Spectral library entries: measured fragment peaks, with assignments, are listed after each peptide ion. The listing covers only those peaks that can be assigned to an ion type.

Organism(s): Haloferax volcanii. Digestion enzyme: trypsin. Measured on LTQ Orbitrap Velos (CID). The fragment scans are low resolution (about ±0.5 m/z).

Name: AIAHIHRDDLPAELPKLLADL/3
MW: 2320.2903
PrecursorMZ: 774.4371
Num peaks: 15
515.5 585 b9^2+
572.0 517 b10^2+
620.6 214 b11^2+
720.7 999 b13^2+
777.0 187 b14^2+
799.5 281 b7
882.5 205 y8
889.4 308 b16^2+
896.6 271 b8-H2O
914.7 192 b8
965.5 452 y17^2+
1003.0 302 b18^2+
1038.4 199 b19^2+
1142.8 414 b10
1179.9 280 y11
Confidence: 0.99

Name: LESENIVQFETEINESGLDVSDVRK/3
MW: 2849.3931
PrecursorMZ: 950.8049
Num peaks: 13
668.3 79 b6-H2O
686.6 101 b6 or y6-NH3
785.6 79 b7
831.8 191 y15^2+
896.3 308 y16^2+
969.5 173 y17^2+
1034.0 663 y18^2+
1074.8 137 b19^2+ or y19-NH3^2+
1083.2 931 y19^2+
1139.7 241 y20^2+
1197.1 466 y21^2+
1261.6 193 y22^2+
1305.1 999 y23^2+
Confidence: 0.99